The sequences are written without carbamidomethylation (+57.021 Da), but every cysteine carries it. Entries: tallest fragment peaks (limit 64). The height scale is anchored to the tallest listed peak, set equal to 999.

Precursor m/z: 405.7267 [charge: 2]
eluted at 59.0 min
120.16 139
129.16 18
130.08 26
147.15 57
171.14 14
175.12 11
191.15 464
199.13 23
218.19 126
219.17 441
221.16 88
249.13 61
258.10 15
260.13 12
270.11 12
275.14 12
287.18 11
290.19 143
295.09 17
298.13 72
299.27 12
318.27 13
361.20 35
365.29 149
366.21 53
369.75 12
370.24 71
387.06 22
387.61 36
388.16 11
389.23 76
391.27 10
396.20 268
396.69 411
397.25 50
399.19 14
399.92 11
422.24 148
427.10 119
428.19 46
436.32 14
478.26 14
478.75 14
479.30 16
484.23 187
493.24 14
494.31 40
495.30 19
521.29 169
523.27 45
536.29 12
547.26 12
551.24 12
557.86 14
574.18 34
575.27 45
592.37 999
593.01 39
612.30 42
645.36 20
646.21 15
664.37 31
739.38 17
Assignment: AFAVFQK
Chance of being right: 0.99
Other possibilities: n/a
Modifications: none | Calculated mass: 809.4436 Da | Precursor mass error: -5.8 ppm | Matched intensity: 63% | Backbone bonds with an ion: 5 of 6 | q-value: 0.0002 | Source protein: pyridoxal 5'-phosphate synthase (glutamine hydrolyzing) (AB1Y20_006409, A0AB34J3V0) | Observed mass: 809.439 Da | Order not shown by the fragments: F5-Q6
Assigned peaks:
120.16: F immonium
130.08: y1-NH3+
147.15: y1+
191.15: a2+
219.17: b2+
290.19: b3+
361.20: a4+
370.24: y6++
389.23: b4+
396.69: precursor-H2O++
422.24: y3+
521.29: y4+
575.27: y5-NH3+
592.37: y5+
664.37: b6+

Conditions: Sample: Prymnesium parvum. Sample conditions: strain: 12B1; material: lyophilized cell pellet; extract: tryptic peptides (urea/SDS lysate). Proteins were cut into peptides with trypsin. Acquisition: CID on Orbitrap Fusion. Fragment masses are of low resolution, good to about 0.5 m/z.